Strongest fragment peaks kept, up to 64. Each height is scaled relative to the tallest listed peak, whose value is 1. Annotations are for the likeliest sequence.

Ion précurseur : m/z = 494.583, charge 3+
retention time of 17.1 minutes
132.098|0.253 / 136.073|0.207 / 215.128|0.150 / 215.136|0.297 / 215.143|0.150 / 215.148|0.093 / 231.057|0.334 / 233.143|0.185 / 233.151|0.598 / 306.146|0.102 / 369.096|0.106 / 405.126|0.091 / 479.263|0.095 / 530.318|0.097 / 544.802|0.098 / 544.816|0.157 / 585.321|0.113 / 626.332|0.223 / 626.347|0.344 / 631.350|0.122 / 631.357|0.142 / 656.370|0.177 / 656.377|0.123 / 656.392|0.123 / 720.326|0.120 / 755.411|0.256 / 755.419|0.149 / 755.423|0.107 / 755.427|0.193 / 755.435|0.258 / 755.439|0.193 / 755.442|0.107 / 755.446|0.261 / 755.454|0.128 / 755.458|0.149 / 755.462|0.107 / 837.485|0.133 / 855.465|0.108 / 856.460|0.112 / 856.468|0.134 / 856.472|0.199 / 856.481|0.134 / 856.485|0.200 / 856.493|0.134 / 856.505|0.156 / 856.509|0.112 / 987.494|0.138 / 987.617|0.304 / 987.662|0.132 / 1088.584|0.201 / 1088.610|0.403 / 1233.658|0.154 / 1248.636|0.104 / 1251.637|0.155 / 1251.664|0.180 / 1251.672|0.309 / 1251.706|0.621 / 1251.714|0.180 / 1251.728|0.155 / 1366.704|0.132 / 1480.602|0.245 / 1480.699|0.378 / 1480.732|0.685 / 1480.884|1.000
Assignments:
m/z 136.073: immonium Y
m/z 231.057: b2
m/z 530.318: y4
m/z 544.802: y9^2
m/z 626.332: y10^2
m/z 631.350: y5
m/z 720.326: b6
m/z 1088.610: y9
m/z 1233.658: y10-18
m/z 1251.664: y10
m/z 1366.704: y11
Assignment: DDYVRAMTNLRQ
ID confidence: 99%
Mods: none | Elemental formula: C61H100N20O21S | Calculated monoisotopic mass: 1480.7093 Da | Intensity explained: 16% | Backbone bonds with an ion: 6 of 11 | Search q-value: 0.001

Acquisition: The sample was prepared from Homo sapiens. The sample: run type: fraction series; strain: IHW09075; material: HLA-homozygous B lymphoblastoid cells; medium: RPMI with 15% fetal bovine serum and sodium pyruvate; extract: HLA-DQ-bound peptides (SPVL3 antibody affinity eluate); fraction: RP-HPLC fraction 19. There was no protease digestion in this experiment. Tandem mass spectra were obtained on TripleTOF 5600.